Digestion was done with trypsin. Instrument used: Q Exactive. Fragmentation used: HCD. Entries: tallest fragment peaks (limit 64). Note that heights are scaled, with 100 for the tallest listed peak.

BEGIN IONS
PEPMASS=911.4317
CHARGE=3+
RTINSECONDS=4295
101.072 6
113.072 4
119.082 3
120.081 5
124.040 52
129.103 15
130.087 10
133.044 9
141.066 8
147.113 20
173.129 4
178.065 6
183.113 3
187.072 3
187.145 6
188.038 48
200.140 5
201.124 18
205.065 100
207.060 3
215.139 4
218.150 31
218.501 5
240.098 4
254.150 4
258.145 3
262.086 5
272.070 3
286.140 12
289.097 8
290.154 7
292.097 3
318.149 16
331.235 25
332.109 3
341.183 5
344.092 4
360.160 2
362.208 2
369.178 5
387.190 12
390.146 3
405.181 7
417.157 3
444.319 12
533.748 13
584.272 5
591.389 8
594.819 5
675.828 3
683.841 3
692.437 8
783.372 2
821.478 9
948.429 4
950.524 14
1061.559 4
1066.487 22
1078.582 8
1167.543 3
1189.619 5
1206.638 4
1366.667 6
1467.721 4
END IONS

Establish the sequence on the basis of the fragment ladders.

Precursor record: m/z 911.4317 | charge 3+ | neutral mass 2731.273 Da.

y-ion ladder, read starting at the C-terminus, from H2O plus a proton (19.018):
y1 147.113: +128.095 = K
y2 218.150: +71.037 = A
y3 331.235: +113.085 = L/I
y4 444.319: +113.084 = L/I
y5 591.389: +147.070 = F
y6 692.437: +101.048 = T
y7 821.478: +129.041 = E
y8 950.524: +129.046 = E
y9 1078.582: +128.058 = Q
y10 1206.638: +128.056 = Q
y11 1366.667: +160.029 = C(+57.02)
y12 1467.721: +101.054 = T
What remains between the final y ion and the whole peptide (MH+)? 1264.56 = residues left unassigned

b series, N-terminal end first, starting from the mass of a proton (1.007):
b2 205.065: +204.058 = a gap that fits G + M(+15.99) (order open)
b3 318.149: +113.084 = L/I
b4 405.181: +87.032 = S

From b 405.181, y 1467.721 and the neutral mass: 860.39 = residues left unassigned

Partial sequence: (204.058 Da)LS(860.39 Da)TC(cam)QQEETFLLAK. L is written for L/I.

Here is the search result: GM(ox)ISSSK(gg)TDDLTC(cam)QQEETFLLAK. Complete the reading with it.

The gap of 204.058 is GM(ox), calculated 204.057.
The gap of 860.39 is SSK(gg)TDDL, calculated 860.388.
Its calculated mass is 2731.268 Da, and the precursor gives 2731.273.

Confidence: 0.99
Peak assignments:
205.065 → b2
218.150 → y2
331.235 → y3
147.113 → y1
201.124 → y2-17
318.149 → b3
129.103 → y1-18
950.524 → y8
444.319 → y4
130.087 → y1-17
821.478 → y7
133.044 → imm C(cam)
692.437 → y6
1078.582 → y9
289.097 → int C(cam)Q
591.389 → y5
141.066 → b2-64
405.181 → b4
290.154 → a3
101.072 → imm Q
1366.667 → y11
187.145 → int LT-28
262.086 → int TC(cam)
120.081 → imm F
1189.619 → y10-17
594.819 → y10-18(2+)
200.140 → y2-18
341.183 → b4-64
1206.638 → y10
1061.559 → y9-17
1467.721 → y12
215.139 → int LT
254.150 → b3-64
417.157 → int C(cam)QQ
332.109 → int TDD
390.146 → int TC(cam)Q
683.841 → y11(2+)
362.208 → int TFL